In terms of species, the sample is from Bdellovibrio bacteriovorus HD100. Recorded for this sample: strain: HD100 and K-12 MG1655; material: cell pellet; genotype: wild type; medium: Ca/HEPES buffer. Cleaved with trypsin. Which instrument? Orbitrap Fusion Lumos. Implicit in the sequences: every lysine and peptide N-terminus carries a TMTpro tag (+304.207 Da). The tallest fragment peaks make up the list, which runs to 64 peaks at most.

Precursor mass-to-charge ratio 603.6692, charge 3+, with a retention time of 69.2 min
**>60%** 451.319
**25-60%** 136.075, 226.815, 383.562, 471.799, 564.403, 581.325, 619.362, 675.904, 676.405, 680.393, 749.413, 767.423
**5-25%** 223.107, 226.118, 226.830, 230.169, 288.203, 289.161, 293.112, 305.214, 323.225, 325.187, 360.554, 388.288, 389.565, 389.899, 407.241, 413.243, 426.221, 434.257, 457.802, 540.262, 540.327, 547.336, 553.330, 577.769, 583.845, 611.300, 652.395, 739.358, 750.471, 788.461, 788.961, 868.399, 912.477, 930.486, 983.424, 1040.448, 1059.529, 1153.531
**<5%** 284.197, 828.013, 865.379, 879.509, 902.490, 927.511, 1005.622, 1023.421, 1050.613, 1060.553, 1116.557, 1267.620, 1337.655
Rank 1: EFVSYEGELK
Estimated confidence: 99%
PTMs: only the fixed ones; Molecular formula: C71[13C]14H131N13[15N]4O25; Monoisotopic mass: 1807.9853 Da; Matched intensity: 42%; Protein: YicC family protein (Bd1567, Q6MMQ8); Location: 40-49; Order taken from the database: none
Labelled peaks:
m/z 136.075: imm. Y
m/z 293.112: int(YE)
m/z 305.214: tag ion
m/z 434.257: b1+
m/z 451.319: y1+
m/z 553.330: a2+
m/z 564.403: y2+
m/z 581.325: b2+
m/z 652.395: a3+
m/z 680.393: b3+
m/z 749.413: b4-H2O+
m/z 750.471: y4+
m/z 767.423: b4+
m/z 879.509: y5+
m/z 902.490: a5+
m/z 912.477: b5-H2O+
m/z 930.486: b5+
m/z 1059.529: b6+
m/z 1116.557: b7+